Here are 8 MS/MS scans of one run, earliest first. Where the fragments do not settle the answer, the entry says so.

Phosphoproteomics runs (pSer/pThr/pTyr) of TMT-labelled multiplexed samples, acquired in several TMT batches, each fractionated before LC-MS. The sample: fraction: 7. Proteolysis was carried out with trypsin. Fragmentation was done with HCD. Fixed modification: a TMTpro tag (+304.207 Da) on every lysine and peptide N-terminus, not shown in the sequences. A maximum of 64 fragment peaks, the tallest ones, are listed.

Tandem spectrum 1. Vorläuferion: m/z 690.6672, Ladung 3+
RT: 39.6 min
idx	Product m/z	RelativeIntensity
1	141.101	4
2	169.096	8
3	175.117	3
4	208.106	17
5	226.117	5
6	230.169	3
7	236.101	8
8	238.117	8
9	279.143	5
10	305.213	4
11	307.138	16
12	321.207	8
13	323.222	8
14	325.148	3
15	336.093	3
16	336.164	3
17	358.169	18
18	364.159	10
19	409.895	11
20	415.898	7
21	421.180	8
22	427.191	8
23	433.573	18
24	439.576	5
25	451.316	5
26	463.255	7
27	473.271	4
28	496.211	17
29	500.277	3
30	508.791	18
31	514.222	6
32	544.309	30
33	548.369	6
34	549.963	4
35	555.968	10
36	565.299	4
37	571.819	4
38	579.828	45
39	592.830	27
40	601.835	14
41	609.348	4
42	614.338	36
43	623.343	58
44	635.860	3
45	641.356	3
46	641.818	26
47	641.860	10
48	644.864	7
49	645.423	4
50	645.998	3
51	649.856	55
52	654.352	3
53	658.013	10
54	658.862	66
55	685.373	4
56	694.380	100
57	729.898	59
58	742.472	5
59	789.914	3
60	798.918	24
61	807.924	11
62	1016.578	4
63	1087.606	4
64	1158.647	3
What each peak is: 694.38 b13^2+, 658.86 b12^2+, 729.90 b14^2+, 623.34 b11^2+, 649.86 b12-H2O^2+, 579.83 b10^2+, 614.34 b11-H2O^2+, 544.31 b9^2+, 358.17 y5, 508.79 b8^2+, 807.92 b16-H3PO4^2+, 169.10 internal PA, 427.19 y6-H3PO4, 514.22 y7-H3PO4, 226.12 internal PAG, 141.10 internal PA-CO, 685.37 b13-H2O^2+, 1087.61 b9, 473.27 b7^2+, 305.21 cleaved tag, 1016.58 b8, 1158.65 b10, 500.28 b8-NH3^2+, 336.09 internal S[Phospho]PA
Candidate peptides: {"RPAASSAAAASAAASS[Phospho]PAGGG": 0.90, "RPAASSAAAASAAAS[Phospho]SPAGGG": 0.10}
Chemical formula: C75[13C]7H138N25[15N]2O33P
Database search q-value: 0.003

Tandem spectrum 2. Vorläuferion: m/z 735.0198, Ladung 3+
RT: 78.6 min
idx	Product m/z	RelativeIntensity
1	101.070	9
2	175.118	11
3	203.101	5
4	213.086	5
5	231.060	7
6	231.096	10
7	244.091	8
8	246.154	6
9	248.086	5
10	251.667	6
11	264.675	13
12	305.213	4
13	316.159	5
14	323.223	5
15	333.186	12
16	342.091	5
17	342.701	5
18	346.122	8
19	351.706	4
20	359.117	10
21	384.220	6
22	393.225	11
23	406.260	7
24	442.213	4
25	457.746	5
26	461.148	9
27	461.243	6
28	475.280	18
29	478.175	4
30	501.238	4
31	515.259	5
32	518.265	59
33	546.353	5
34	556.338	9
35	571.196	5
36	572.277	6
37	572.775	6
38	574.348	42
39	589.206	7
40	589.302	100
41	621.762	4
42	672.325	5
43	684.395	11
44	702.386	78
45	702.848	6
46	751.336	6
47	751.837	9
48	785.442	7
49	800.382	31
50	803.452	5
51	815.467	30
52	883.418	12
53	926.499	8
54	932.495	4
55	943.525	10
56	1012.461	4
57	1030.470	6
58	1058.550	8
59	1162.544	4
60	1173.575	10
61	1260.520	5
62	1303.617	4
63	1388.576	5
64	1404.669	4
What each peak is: 589.30 y6, 702.39 y7, 518.27 y5, 574.35 b3-H3PO4, 800.38 b4, 815.47 y8, 475.28 b2-H3PO4, 883.42 b5-H2O, 333.19 y3, 175.12 y1, 1173.58 y11, 231.10 internal TE, 359.12 internal DDQ, 943.53 y9, 101.07 imm. Q, 461.15 internal TEDD, 346.12 internal TED, 1058.55 y10, 244.09 internal DQ, 926.50 y9-NH3, 231.06 internal DD, 406.26 b1, 1030.47 b6, 461.24 y4, 246.15 y2, 572.28 y6-NH3, 316.16 y3-NH3, 213.09 internal TE-H2O, 1260.52 b8, 803.45 b5-H3PO4, 203.10 internal TE-CO, 1388.58 b9, 672.33 b3, 1012.46 b6-H2O, 305.21 cleaved tag, 1162.54 b8-H3PO4, 501.24 y5-NH3, 932.50 b6-H3PO4
Candidate peptides: {"TS[Phospho]VQTEDDQLIAGQSAR": 0.98}
Chemical formula: C81[13C]7H149N24[15N]2O37P
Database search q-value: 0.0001

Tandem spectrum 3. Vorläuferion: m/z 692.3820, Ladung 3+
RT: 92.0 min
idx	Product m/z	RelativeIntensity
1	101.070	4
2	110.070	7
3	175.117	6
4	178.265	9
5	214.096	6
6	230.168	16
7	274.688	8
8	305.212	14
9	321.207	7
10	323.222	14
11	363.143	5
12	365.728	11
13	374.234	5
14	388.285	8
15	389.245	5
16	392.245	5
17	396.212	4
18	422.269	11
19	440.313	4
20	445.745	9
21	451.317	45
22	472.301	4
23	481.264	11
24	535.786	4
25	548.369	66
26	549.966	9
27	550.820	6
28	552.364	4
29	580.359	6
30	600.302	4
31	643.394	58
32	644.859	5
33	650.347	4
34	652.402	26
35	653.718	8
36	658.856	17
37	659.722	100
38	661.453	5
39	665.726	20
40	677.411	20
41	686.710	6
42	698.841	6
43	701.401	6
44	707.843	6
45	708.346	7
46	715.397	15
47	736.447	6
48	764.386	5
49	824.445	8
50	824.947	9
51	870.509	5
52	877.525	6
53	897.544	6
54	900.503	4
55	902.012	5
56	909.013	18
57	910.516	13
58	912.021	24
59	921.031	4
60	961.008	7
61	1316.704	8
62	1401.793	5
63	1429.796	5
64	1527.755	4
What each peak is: nothing assigned
Candidate peptides: unidentified

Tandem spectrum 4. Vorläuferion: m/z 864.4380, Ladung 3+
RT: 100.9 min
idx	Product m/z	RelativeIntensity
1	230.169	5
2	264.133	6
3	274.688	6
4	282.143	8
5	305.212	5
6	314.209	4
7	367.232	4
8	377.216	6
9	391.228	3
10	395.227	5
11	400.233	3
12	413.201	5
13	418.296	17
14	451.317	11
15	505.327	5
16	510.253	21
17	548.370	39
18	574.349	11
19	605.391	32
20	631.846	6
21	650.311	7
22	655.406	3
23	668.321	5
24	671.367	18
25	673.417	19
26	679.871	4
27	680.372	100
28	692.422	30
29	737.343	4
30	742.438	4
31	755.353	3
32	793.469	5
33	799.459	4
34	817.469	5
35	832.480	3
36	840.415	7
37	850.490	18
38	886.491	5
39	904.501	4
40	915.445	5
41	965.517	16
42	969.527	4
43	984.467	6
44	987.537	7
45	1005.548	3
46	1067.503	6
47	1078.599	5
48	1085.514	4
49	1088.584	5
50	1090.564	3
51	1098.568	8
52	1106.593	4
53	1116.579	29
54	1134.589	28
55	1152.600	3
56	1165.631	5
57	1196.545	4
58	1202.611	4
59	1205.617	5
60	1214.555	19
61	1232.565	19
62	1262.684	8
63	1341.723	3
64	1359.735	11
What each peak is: 680.37 y11^2+, 548.37 y2, 605.39 y3, 692.42 y4, 1134.59 b9-H3PO4, 510.25 internal PPSLD, 1214.56 b9-H2O, 673.42 b4-H3PO4, 1232.57 b9, 850.49 y6, 671.37 y11-H2O^2+, 418.30 b1, 965.52 y7, 1359.74 y11, 451.32 y1, 574.35 b3-H3PO4, 282.14 internal PPS, 1262.68 y10, 840.42 b5-H2O, 631.85 y10^2+, 274.69 y2^2+, 264.13 internal PPS-H2O, 984.47 b7-H2O, 305.21 cleaved tag, 793.47 y5, 1165.63 y9, 413.20 internal PSLD, 395.23 internal PPSL, 505.33 b2, 1078.60 y8, 817.47 b6-H3PO4, 915.45 b6, 1085.51 b8-H2O, 904.50 b7-H3PO4, 1005.55 b8-H3PO4, 832.48 y6-H2O, 1341.72 y11-H2O
Candidate peptides: {"LSS[Phospho]VSGSTEPPSLDGTSGPK": 0.95}
Chemical formula: C95[13C]14H182N23[15N]4O42P

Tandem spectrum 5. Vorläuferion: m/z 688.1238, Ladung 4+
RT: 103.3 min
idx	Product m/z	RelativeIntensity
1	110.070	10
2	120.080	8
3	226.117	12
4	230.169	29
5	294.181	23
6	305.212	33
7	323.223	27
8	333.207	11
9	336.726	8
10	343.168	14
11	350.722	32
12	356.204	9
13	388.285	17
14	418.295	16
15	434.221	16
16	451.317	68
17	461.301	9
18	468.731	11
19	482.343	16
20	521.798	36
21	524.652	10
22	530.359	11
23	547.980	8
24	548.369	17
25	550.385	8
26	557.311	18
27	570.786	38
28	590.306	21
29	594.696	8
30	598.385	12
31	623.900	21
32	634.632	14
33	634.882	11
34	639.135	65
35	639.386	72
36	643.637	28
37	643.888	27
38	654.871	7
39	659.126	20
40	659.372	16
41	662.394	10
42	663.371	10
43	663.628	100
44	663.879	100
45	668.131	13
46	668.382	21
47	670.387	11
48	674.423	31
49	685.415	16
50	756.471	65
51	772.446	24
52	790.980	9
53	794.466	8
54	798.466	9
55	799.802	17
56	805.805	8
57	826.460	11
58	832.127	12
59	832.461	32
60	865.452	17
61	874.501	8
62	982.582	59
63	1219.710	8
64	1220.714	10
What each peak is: 663.63 parent-H3PO4^4+, 663.88 parent-H3PO4^4+ iso1, 451.32 y1, 756.47 y8^2+, 982.58 y6, 570.79 b8-H3PO4^2+, 305.21 cleaved tag, 350.72 b4-H3PO4^2+, 772.45 y4, 294.18 b3-H3PO4^2+, 434.22 b5-H2O^2+, 685.42 y3, 343.17 b3^2+, 598.39 y2, 790.98 y9-H3PO4^2+, 120.08 imm. F, 874.50 b6-H3PO4
Candidate peptides: {"RGS[Phospho]ISSVS[Phospho]PKPLSSFK": 0.95}
Chemical formula: C98[13C]21H202N24[15N]6O38P2

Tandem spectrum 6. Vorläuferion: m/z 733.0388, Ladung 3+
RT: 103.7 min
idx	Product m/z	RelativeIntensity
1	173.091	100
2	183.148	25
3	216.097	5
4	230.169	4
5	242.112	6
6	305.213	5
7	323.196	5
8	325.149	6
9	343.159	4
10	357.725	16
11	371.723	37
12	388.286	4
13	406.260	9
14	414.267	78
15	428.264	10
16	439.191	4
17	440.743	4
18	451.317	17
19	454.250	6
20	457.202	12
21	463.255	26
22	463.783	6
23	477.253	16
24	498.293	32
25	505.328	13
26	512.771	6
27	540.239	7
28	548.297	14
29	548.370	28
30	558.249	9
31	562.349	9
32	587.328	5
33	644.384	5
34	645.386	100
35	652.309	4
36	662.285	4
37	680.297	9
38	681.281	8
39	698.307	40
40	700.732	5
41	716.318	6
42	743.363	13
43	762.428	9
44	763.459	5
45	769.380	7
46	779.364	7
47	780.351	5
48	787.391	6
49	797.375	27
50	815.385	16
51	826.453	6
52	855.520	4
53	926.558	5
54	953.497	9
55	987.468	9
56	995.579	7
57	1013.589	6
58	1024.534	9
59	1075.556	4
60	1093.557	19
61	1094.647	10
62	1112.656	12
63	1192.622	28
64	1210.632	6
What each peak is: 645.39 b4-H3PO4, 173.09 y2, 1192.62 b9-H2O, 1093.56 b8-H2O, 815.39 y9-H2O, 743.36 b4, 505.33 b2, 457.20 internal PGSTN, 1112.66 b9-H3PO4, 953.50 b6, 406.26 b1, 1024.53 b7, 987.47 y11, 562.35 b3, 558.25 internal PGSTNT, 1210.63 b9, 242.11 internal PGS, 1013.59 b8-H3PO4, 305.21 cleaved tag, 926.56 b7-H3PO4, 855.52 b6-H3PO4, 343.16 internal PGST
Candidate peptides: {"TVGT[Phospho]PIASVPGSTNTGTVPG": 0.90}
Chemical formula: C85[13C]7H155N22[15N]2O35P
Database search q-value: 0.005

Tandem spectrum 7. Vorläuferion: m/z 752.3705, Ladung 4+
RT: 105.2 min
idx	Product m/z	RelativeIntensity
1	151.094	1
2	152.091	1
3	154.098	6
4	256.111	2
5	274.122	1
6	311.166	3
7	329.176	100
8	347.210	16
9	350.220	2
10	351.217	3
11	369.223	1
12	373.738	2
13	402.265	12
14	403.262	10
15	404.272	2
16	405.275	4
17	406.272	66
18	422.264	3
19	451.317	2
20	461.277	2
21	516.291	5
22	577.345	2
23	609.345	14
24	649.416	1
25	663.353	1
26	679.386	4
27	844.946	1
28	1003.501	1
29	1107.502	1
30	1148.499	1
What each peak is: 1107.50 b7, 369.22 y3, 663.35 y6-H3PO4, 844.95 y16-H3PO4^2+
Candidate peptides: {"EEVDSENIPHGLLSNLGHPQS[Phospho]PPR": 0.50, "TVSTS[Phospho]SQPEENVDRANDMLPK": 0.05}

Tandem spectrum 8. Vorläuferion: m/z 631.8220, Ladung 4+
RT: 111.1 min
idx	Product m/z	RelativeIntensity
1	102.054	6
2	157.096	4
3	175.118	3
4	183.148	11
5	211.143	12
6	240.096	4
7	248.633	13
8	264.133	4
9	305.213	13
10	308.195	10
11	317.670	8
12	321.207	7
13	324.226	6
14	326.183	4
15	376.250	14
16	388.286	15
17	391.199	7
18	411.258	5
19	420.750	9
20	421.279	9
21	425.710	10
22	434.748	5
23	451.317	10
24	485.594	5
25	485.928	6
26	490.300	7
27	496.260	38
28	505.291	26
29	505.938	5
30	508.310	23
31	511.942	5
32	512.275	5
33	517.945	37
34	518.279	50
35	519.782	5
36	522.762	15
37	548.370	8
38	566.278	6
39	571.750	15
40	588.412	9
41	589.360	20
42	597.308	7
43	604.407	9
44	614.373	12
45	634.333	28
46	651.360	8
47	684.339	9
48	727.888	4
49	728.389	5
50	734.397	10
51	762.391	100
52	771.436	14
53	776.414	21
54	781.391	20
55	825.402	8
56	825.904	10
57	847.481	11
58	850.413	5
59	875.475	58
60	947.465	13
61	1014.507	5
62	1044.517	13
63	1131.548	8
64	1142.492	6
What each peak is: 762.39 b4, 875.48 b5, 496.26 y4, 634.33 b3, 505.29 b2, 508.31 internal PPLLS, 776.41 y15-H3PO4^2+, 781.39 y7, 522.76 y10-H3PO4^2+, 571.75 y10^2+, 376.25 b1, 1044.52 y10-H3PO4, 305.21 cleaved tag, 947.47 y9-H3PO4, 248.63 y4^2+, 211.14 internal LP, 183.15 internal LP-CO, 847.48 a5, 734.40 a4, 308.20 internal LPP, 425.71 y8-H3PO4^2+, 825.90 y15^2+ iso1, 421.28 internal LPPL, 684.34 y6, 825.40 y15^2+, 1131.55 y11-H3PO4, 597.31 y5, 391.20 y7^2+, 1142.49 y10, 324.23 internal PLL, 102.05 imm. E, 566.28 y11-H3PO4^2+, 411.26 internal PLLS, 850.41 y8-H3PO4, 728.39 y14-H3PO4^2+ iso1, 727.89 y14-H3PO4^2+, 175.12 y1
Candidate peptides: {"AEEQLPPLLSPPS[Phospho]PSTPHSR": 0.99}
Chemical formula: C102[13C]7H176N27[15N]2O37P
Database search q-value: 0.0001